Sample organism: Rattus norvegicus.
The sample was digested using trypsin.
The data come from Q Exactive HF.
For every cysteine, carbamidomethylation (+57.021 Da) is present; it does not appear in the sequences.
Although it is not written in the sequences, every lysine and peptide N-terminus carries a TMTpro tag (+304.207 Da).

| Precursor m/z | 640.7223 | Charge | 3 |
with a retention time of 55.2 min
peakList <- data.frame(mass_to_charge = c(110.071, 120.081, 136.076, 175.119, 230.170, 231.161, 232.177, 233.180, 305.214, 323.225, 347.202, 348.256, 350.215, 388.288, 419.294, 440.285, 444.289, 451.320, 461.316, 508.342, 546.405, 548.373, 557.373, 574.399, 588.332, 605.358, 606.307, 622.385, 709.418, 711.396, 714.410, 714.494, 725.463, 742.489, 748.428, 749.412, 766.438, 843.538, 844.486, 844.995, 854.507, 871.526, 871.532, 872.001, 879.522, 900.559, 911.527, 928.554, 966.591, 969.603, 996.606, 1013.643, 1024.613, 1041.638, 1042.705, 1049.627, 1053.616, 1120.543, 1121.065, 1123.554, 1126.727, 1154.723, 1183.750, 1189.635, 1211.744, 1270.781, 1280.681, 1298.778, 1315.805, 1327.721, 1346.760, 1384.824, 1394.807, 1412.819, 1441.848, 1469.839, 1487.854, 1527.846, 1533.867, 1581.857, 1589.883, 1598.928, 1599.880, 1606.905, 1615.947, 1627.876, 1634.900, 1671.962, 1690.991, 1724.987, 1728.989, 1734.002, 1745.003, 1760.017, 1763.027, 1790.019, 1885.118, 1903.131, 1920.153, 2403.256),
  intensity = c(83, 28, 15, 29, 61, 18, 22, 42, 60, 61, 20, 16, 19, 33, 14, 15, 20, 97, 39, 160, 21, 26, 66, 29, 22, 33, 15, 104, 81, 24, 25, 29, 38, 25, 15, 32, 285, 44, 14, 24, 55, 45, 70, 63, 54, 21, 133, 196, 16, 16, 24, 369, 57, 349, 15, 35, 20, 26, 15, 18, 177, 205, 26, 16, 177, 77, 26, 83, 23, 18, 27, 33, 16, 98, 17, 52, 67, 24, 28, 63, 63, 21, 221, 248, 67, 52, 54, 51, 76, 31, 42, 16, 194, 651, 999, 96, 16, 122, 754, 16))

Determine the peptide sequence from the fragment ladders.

Precursor at m/z 640.7223 and 3+, hence neutral mass 1919.145 Da.

y-ion series, C-terminus onward, starting at 19.018 (water plus a proton):
y1 451.320: +432.302 = K(+304.21)
y2 508.342: +57.022 = G
y3 622.385: +114.043 = N
y4 709.418: +87.033 = S
y5 766.438: +57.020 = G
y6 879.522: +113.084 = L/I
y8 1049.627: +170.105 = a gap that may be A + V, or G + L/I (this step gives no order)
y ion 1346.760: +297.133 = residues not identified by this step
Subtracting the last y ion from MH+: 573.39 = a gap that may be L/I + R, after taking off the terminal +304.21 (this step gives no order)

b series (read from the N-terminus; start 1.007, a proton):
b1 461.316: +460.309 = R with the terminal +304.21
b2 574.399: +113.083 = L/I
b4 742.489: +168.090 = a gap that may be A + P (this step gives no order)
b5 871.532: +129.043 = E
b6 928.554: +57.022 = G
b7 1041.638: +113.084 = L/I
b8 1154.723: +113.085 = L/I
b9 1211.744: +57.021 = G
b10 1298.778: +87.034 = S
b11 1412.819: +114.041 = N
b12 1469.839: +57.020 = G
Mass difference, last b ion to MH+ minus H2O: 432.30 = K(+304.21)

That gives RL[168.090]EGLLGSNGK; these steps do not settle the rest. Any L could be I.

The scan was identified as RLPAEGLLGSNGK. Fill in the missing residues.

168.090: PA, 168.090 by calculation
The peptide's calculated mass is 1919.145 Da.

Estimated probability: 0.99
Explained peaks: 1920.153 precursor; 1013.643 a7; 1041.638 b7; 766.438 y5; 1154.723 b8; 928.554 b6; 1126.727 a8; 1211.744 b9; 508.342 y2; 911.527 b6-NH3; 622.385 y3; 1412.819 b11; 451.320 y1; 1298.778 b10; 709.418 y4; 1270.781 a10; 871.532 b5; 557.373 b2-NH3; 305.214 cleaved tag; 1024.613 b7-NH3; 854.507 b5-NH3; 879.522 y6; 1469.839 b12; 843.538 a5; 461.316 b1; 725.463 b4-NH3; 1049.627 y8; 605.358 y3-NH3; 1384.824 a11; 749.412 y5-NH3; 714.494 a4; 574.399 b2; 1346.760 y11; 1183.750 a9; 742.489 b4; 900.559 a6; 546.405 a2; 231.161 b1++; 1441.848 a12; 1394.807 b11-H2O; 748.428 y5-H2O